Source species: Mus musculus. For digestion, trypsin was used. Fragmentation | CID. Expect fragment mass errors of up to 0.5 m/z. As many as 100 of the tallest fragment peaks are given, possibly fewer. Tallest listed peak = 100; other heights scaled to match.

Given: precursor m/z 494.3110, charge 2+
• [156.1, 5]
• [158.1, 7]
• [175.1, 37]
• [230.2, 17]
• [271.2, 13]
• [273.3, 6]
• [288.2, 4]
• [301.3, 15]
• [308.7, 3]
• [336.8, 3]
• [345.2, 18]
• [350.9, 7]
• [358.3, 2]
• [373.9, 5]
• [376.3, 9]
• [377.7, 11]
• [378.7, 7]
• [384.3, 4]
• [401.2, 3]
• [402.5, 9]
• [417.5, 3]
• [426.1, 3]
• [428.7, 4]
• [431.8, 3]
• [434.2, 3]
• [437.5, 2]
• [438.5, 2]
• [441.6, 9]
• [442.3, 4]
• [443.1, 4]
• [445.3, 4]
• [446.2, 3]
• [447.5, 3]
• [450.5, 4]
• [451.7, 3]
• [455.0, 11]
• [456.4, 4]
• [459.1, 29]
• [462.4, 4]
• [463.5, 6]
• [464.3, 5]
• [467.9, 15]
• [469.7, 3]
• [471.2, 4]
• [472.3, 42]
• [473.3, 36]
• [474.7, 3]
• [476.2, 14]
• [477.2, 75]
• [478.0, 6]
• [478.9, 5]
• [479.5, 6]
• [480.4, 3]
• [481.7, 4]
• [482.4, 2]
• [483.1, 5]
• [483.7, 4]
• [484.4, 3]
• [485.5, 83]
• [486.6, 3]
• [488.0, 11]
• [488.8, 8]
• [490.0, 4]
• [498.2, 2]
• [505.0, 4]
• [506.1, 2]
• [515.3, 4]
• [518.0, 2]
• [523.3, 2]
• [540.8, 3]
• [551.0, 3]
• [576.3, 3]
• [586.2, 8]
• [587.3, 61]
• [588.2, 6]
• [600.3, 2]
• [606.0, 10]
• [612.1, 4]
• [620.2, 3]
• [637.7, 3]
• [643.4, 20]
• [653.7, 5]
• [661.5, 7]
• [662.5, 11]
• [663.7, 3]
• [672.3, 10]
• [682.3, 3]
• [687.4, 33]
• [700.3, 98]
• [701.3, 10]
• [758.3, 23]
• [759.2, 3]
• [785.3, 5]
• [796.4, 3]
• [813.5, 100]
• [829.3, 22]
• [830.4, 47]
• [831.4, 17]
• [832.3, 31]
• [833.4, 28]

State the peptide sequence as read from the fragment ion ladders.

A precursor at m/z 494.3110 with charge 2+ means a neutral mass of 986.607 Da.

y series (read from the C-terminus; start 19.018, water plus a proton):
y1 175.1: +156.1 = R
y2 288.2: +113.1 = L/I
y3 401.2: +113.0 = L/I
y4 515.3: +114.1 = N
y6 687.4: +172.1 = a gap that fits A + T, or D + G (order open)
Whole peptide (MH+) minus the last y ion: 300.2 = A with the terminal +229.16

For the b series, read from the N-terminus and start from a proton (1.007):
b1 301.3: +300.3 = A with the terminal +229.16
b2 402.5: +101.2 = T
b4 587.3: +184.8 = a gap that fits A + N, or G + Q (order open)
b5 700.3: +113.0 = L/I
b6 813.5: +113.2 = L/I
MH+ minus water minus the last b ion: 156.1 = R

Joining the ladders at b 402.5 and y 515.3: 70.8 = A

Peptide match [TMT6plex]-ATANILR; calc. mass 986.608 Da. The masses do not tell L from I, so that choice is not read from the ladders.

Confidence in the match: confident, 98%
Annotation: 175.1 [y1], 288.2 [y2], 401.2 [y3], 515.3 [y4], 687.4 [y6], 301.3 [b1], 402.5 [b2], 587.3 [b4], 700.3 [b5], 813.5 [b6], 271.2 [y2-NH3], 273.3 [a1], 445.3 [a3], 485.5 [p-H2O++], 588.2 [b4 iso1], 701.3 [b5 iso1]